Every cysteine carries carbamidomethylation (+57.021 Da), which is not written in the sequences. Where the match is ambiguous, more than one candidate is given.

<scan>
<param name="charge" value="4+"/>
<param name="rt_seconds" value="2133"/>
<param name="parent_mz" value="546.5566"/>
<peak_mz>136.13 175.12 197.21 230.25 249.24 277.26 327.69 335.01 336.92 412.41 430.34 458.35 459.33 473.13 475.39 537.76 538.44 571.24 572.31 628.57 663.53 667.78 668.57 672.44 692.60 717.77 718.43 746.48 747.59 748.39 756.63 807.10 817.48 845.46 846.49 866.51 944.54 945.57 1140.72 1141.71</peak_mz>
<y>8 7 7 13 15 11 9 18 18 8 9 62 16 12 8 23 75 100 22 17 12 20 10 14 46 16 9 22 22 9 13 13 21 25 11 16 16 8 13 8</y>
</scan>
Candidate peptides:
  RTTVITQGADPVVVAEDGKVK - 0.99
Calculated mass: 2182.1957 Da | Precursor mass error: +0.7 ppm | Explained intensity: 65% | Bond coverage: 8 of 20 | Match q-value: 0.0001 | Measured neutral mass: 2182.197 Da | Order taken from the database: R1-V4, G8-A9, D10-V12, A15-K21
Fragment assignments:
571.24	y11++ or b11++
538.44	y16+++
458.35	b4
692.60	y14++
845.46	y8
747.59	y15-H2O++
746.48	y7
336.92	b6++
628.57	y12++
944.54	y9
459.33	b4 M+1
672.44	b6
1140.72	y11 or b11
807.10	y16++
756.63	y15++
230.25	a2
846.49	y8 M+1
430.34	a4
945.57	y9 M+1

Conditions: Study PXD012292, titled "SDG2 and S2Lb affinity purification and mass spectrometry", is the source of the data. The sample analysed here came from Arabidopsis thaliana. The sample: material: seedlings; time: 10 days old. The digest was prepared with trypsin. The mass spectrometer was Orbitrap Fusion. The fragment scans are low resolution (about ±0.5 m/z).